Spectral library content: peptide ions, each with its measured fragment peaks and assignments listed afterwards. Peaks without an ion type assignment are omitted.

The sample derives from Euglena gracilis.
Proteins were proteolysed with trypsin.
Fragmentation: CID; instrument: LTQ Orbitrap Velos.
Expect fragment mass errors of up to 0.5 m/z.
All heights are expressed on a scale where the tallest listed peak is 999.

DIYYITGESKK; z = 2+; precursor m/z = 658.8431
201.15 165 a2
229.16 97 b2
275.24 27 y2
362.24 111 y3
363.28 21 y3 isotope
392.19 295 b3
393.23 27 b3 isotope
491.36 26 y4
527.23 86 a4
544.96 999 y9 2+
548.31 330 y5
549.48 37 y5 isotope
555.33 260 b4
556.35 36 b4 isotope
601.52 189 y10 2+
631.40 133 y6-H2O
668.47 24 b5
762.46 811 y7
763.48 227 y7 isotope
769.49 65 b6
925.51 745 y8
926.59 215 y8 isotope
955.47 31 b8
1088.58 372 y9
1089.53 191 y9 isotope
Confidence: 99%

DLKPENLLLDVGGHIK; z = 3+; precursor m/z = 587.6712
201.12 54 a2
229.12 42 b2
242.24 23 y2-H2O
260.23 24 y2
305.72 40 y6 2+
339.21 22 b3-H2O
357.20 30 b3
363.26 36 y7 2+
397.33 25 y3
405.78 147 b7 2+
419.70 151 y8 2+
454.15 150 y4 or b4
462.41 149 b8 2+
476.28 63 y9 2+
511.40 813 y5
512.38 112 y5 isotope
518.80 40 b9 2+
549.44 327 y15 3+
610.41 339 y6
611.44 77 y6 isotope
626.05 21 b11 2+
697.39 265 b6
698.36 63 b6 isotope
703.08 892 y13 2+
725.41 999 y7
726.41 204 y7 isotope
751.56 181 b14 2+
767.11 251 y14 2+
808.19 189 b15 2+
810.43 663 b7
811.44 185 b7 isotope
838.50 760 y8
839.51 210 y8 isotope
923.52 395 b8
924.52 112 b8 isotope
951.58 91 y9
952.60 31 y9 isotope
1036.68 30 b9
1151.67 101 b10
1152.63 33 b10 isotope
Confidence: 99%

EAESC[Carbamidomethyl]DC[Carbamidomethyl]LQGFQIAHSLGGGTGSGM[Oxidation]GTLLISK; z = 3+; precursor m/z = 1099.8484
674.38 184 b6-H2O or y6
731.64 215 y7
845.15 286 y18 2+
880.80 386 y19 2+
935.74 398 y9
936.98 525 y20 2+
965.46 209 b8
1001.22 562 y21 2+
1022.64 280 y10
1103.16 155 y23 2+
1132.56 176 b10-H2O
1150.61 263 b10
1167.31 530 y24 2+
1180.70 290 y12
1224.02 601 y25 2+
1237.58 257 y13
1238.60 170 y13 isotope
1294.83 304 y14
1351.86 734 y15
1352.81 413 y15 isotope
1361.34 999 y27 2+
1425.77 144 b12
1441.22 293 y28 2+
1484.98 803 y29 2+
1551.84 132 y17
Confidence: 99%